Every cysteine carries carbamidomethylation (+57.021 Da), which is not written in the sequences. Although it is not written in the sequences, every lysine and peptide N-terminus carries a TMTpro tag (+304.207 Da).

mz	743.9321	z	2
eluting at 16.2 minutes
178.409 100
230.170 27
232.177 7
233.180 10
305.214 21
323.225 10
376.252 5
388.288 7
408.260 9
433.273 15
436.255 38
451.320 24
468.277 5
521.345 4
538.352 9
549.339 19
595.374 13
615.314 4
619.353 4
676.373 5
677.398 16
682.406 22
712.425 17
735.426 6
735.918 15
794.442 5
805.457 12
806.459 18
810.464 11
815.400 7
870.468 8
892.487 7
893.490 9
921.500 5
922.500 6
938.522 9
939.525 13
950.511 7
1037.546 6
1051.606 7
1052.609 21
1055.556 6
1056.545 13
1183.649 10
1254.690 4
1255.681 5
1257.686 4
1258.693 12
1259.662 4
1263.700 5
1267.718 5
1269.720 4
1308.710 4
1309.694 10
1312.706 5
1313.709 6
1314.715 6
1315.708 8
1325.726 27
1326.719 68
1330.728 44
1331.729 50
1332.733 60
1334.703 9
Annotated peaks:
mz,ion
305.214,cleaved tag
408.260,a1
436.255,b1
451.320,y1
521.345,a2
538.352,y2
549.339,b2
595.374,y3
677.398,b3
682.406,y4
805.457,b4
810.464,y5
892.487,b5
921.500,y6-NH3
938.522,y6
1051.606,y7
Best candidate: MLQQSGSK [99%]
Mass error: +1.7 ppm
Backbone bonds with an ion: 7 of 7
Specificity: one end was not made by the enzyme
Order not fixed by the main ion series: none

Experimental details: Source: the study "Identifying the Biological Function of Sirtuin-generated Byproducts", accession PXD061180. Taxonomy: Homo sapiens. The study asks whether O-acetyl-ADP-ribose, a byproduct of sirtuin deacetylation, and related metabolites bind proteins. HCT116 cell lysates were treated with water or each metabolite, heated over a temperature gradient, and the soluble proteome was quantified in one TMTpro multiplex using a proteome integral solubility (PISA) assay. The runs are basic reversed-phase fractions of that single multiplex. Peptides were generated by digestion with trypsin. Measured on Orbitrap Fusion Lumos (HCD).